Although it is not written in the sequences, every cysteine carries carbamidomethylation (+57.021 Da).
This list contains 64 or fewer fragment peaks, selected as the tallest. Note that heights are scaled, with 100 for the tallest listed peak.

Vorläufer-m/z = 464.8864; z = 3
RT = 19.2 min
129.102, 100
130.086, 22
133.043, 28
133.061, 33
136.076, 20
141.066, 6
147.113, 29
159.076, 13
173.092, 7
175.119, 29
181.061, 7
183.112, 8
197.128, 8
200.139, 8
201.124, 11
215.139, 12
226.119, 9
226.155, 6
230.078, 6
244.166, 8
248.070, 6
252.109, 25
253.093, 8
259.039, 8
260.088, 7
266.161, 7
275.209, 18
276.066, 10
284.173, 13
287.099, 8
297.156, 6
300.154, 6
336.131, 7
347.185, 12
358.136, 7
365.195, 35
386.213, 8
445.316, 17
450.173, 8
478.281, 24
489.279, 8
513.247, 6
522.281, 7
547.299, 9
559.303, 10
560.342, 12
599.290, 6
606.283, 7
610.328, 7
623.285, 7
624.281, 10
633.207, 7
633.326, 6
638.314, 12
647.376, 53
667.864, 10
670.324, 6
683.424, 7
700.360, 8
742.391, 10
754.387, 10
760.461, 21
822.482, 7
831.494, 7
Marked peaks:
147.113	y_1 +K
275.209	y_2 +K
445.316	y_4 +GI
560.342	y_5 +N(deam)
647.376	y_6 +S
760.461	y_7 +L
831.494	y_8 +A
559.303	y_12^2+
276.066	b_2 +DC
129.102	y_1-18
130.086	y_1-17
522.281	y_11-17^2+
248.070	a_2
230.078	int. GGD
260.088	int. SN(deam)G
287.099	int. GGGD
133.043	imm. C(cam)
Possible sequences:
* DCGGGDALSN(deam)GIKK (prob. 99%)
Mods: deamidation on N10
Chemical formula: C55H93N17O23S
Monoisotopic mass: 1391.6351 Da
Matched intensity: 42%
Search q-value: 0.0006
Protein match: Oxysterol-binding protein-related protein 1 (Osbpl1a, Q91XL9)
Location: 519-532
Measured neutral mass: 1391.637 Da

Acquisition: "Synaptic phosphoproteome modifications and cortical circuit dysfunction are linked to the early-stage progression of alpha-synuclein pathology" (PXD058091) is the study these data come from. The sample comes from Mus musculus. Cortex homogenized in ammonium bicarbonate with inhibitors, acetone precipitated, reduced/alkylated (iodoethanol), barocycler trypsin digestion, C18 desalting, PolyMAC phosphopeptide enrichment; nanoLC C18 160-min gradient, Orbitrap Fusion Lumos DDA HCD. Enzyme: trypsin. Run on Orbitrap Fusion Lumos, fragmented with HCD.